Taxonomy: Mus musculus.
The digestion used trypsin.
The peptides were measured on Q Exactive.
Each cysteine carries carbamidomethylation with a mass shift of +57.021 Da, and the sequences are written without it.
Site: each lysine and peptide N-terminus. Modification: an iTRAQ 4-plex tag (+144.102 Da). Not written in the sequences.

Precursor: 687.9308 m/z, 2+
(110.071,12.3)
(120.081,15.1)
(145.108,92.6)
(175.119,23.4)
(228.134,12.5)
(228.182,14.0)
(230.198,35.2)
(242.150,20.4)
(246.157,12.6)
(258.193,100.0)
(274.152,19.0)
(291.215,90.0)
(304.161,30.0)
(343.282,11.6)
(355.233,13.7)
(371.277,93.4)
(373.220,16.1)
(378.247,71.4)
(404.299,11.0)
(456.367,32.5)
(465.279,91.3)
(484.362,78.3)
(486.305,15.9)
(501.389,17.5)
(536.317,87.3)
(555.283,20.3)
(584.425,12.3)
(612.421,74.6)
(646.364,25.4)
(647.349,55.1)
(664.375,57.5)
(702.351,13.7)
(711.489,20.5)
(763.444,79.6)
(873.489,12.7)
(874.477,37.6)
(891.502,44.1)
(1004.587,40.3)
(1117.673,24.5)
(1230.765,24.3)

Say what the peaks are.
* 258.193 = b1
* 371.277 = b2
* 145.108 = intact tag
* 465.279 = y3
* 291.215 = y1
* 536.317 = y4
* 763.444 = y6
* 484.362 = b3
* 612.421 = b4
* 378.247 = y2
* 664.375 = y5
* 647.349 = y5-NH3
* 891.502 = y7
* 1004.587 = y8
* 874.477 = y7-NH3
* 230.198 = a1
* 456.367 = a3
* 646.364 = y5-H2O
* 1117.673 = y9
* 711.489 = b5
* 242.150 = int LQ
* 373.220 = y6-H2O++
* 355.233 = int LLQ
* 873.489 = y7-H2O
* 228.134 = int QV
* 584.425 = a4
* 343.282 = a2

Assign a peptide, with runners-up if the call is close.
LLLQVQASSK
P(correct): 99%

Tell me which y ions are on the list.
y1, y2, y3, y4, y5, y6, y7, y8 and y9.